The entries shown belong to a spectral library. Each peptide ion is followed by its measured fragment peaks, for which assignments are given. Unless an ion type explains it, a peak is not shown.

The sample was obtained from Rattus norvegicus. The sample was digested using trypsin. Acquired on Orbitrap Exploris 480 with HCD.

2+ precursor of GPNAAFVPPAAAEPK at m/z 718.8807
| 120.0805 | 16 | "Imm-F",
| 127.0860 | 3 | "a2",
| 129.1021 | 3 | "y1-H2O",
| 244.1645 | 7 | "y2",
| 269.1247 | 8 | "b3",
| 283.1405 | 6 | "int. PNA",
| 312.1662 | 7 | "a4",
| 340.1613 | 11 | "b4",
| 355.1989 | 3 | "y3-H2O",
| 383.2046 | 5 | "a5",
| 394.1660 | 9 | "b5-NH3",
| 408.2235 | 5 | "int. PPAAA",
| 411.1994 | 7 | "b5",
| 444.2462 | 3 | "y4",
| 515.2855 | 4 | "y5",
| 537.2664 | 38 | "int. PPAAAE",
| 541.2437 | 7 | "b6-NH3",
| 558.2697 | 7 | "b6",
| 586.3090 | 3 | "y6",
| 629.3373 | 3 | "a7",
| 640.3134 | 4 | "b7-NH3",
| 657.3319 | 6 | "b7",
| 683.3648 | 5 | "y7",
| 780.4233 | 100 | "y8",
| 879.4832 | 14 | "y9",
| 1026.5632 | 15 | "y10",
| 1097.5924 | 14 | "y11",
| 1168.6274 | 3 | "y12"
Posterior probability: 0.99

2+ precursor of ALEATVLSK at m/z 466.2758
| 129.1022 | 11 | "y1-H2O",
| 147.1126 | 9 | "y1",
| 157.1333 | 54 | "a2",
| 185.1281 | 14 | "b2",
| 234.1455 | 20 | "y2",
| 347.2294 | 16 | "y3",
| 446.2975 | 12 | "y4",
| 547.3443 | 9 | "y5",
| 618.3762 | 57 | "y6",
| 729.4146 | 14 | "y7-H2O",
| 747.4226 | 100 | "y7"
Posterior probability: 0.99